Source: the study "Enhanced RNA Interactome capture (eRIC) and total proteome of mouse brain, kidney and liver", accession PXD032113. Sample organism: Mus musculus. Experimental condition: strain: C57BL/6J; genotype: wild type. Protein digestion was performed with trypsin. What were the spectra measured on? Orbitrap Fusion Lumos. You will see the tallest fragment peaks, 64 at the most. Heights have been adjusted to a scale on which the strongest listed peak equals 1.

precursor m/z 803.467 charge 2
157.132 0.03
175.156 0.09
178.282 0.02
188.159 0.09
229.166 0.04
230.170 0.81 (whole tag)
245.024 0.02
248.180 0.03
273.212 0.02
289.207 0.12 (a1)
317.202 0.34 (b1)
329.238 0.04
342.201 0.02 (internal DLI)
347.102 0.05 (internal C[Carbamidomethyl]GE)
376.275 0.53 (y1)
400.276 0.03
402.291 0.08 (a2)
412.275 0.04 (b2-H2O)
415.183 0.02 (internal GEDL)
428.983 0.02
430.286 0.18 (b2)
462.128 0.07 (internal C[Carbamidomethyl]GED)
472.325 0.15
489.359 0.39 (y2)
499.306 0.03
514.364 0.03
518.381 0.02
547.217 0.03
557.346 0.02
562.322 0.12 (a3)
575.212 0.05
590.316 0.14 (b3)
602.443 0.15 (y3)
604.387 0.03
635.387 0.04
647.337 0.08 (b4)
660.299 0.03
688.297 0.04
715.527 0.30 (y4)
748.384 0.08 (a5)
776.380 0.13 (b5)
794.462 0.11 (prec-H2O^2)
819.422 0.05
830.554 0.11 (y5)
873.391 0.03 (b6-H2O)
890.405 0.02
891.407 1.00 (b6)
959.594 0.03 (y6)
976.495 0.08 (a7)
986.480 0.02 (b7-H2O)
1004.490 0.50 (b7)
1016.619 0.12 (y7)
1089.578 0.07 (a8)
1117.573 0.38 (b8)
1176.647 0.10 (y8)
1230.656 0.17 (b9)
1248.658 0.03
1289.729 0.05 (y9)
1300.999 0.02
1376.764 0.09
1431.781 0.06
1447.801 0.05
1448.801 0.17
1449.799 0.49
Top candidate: [TMT6plex]-SLC[Carbamidomethyl]GEDLIIK[TMT6plex] (prob. 0.99)
Monoisotopic mass: 1604.9213 Da; Cleavages seen: 9 of 9; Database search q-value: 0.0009; Source protein: TAR DNA-binding protein 43 (Tardbp, Q921F2); Measured neutral mass: 1604.919 Da; Peptide ends: one end was not made by the enzyme